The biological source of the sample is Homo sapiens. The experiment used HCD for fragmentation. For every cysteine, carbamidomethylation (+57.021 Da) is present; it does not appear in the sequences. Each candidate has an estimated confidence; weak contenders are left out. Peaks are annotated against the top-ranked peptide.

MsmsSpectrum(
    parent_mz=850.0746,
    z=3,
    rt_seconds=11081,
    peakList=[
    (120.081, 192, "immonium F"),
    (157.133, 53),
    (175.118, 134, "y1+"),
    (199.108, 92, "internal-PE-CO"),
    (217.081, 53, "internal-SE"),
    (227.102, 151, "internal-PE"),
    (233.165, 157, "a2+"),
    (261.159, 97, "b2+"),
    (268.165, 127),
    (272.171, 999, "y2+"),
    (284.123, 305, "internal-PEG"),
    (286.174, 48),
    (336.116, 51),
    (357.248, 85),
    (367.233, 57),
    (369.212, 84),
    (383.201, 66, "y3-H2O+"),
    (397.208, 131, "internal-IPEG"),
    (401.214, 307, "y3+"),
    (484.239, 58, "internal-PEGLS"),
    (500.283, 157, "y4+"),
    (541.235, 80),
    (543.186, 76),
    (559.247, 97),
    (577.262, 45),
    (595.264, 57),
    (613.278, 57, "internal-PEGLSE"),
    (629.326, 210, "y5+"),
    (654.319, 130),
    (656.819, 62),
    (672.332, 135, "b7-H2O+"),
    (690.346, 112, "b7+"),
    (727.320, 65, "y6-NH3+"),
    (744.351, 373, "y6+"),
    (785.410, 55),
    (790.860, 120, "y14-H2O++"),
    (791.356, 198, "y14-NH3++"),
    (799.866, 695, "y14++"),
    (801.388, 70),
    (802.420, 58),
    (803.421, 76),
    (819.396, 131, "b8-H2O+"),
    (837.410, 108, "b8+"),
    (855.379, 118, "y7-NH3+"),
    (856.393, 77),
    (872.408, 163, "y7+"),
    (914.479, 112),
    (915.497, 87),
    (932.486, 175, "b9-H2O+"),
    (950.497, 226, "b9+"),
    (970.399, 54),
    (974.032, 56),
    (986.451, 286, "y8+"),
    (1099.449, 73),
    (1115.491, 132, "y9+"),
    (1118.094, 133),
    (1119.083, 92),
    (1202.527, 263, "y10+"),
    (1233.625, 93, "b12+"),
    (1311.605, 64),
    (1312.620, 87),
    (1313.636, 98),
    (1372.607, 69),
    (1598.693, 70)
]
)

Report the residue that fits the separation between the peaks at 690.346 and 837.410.
A residue mass of 147.068, that of phenylalanine (F), matches the observed gap of 147.064.

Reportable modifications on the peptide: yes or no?
Modifications to report: none.

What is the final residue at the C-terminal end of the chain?
Arginine [R].

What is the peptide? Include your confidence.
LFSGPSTFIPEGLSENQDEVEPR (prob. 99%)

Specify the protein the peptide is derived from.
18S rRNA (guanine-N(7))-methyltransferase (BUD23, O43709), residues 204 to 226.

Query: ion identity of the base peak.
At m/z 272.171 the ion is y2+, which denotes the last 2 residues (PR), charge 1+.

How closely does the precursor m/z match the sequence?
Since the calculated m/z is 850.0782, the error works out to -4.3 ppm.